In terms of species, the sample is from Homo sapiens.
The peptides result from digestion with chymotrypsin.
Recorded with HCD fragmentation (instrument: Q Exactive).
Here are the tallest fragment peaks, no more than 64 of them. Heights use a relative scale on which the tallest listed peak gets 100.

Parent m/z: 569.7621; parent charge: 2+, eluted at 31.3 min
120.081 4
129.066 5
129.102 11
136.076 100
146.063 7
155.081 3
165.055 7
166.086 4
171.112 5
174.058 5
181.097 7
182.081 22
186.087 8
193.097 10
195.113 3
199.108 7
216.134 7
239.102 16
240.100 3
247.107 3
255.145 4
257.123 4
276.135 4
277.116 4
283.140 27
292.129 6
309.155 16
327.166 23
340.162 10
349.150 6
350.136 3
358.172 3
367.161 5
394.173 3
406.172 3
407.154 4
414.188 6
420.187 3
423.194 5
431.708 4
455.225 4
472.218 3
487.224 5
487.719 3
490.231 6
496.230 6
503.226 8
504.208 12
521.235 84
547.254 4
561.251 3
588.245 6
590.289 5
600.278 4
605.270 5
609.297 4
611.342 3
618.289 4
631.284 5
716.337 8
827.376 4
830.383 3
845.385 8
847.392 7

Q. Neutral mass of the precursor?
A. 1137.510 Da, the result of (m/z minus 1.00728) times 2.

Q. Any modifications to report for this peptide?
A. None.

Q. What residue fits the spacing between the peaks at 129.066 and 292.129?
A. It works out to 163.063, which fits tyrosine (Y) (residue mass 163.063).

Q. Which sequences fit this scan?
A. GAYPTQPGQGY, very high

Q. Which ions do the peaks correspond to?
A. 182.081 (y1) | 239.102 (y2) | 367.161 (y3) | 521.235 (y5) | 847.392 (y8) | 129.066 (b2) | 292.129 (b3) | 490.231 (b5) | 618.289 (b6) | 349.150 (y3-18) | 350.136 (y3-17) | 406.172 (y4-18) | 407.154 (y4-17) | 504.208 (y5-17) | 472.218 (b5-18) | 600.278 (b6-18) | 590.289 (a6) | 561.251 (prec-17^2+) | 155.081 (internal PG) | 171.112 (internal PT-28) | 181.097 (internal PT-18) | 186.087 (internal GQ) | 199.108 (internal PT) | 283.140 (internal QPG) | 309.155 (internal PTQ-18) | 327.166 (internal PTQ) | 340.162 (internal PGQG) | 609.297 (internal PTQPGQ) | 136.076 (imm Y)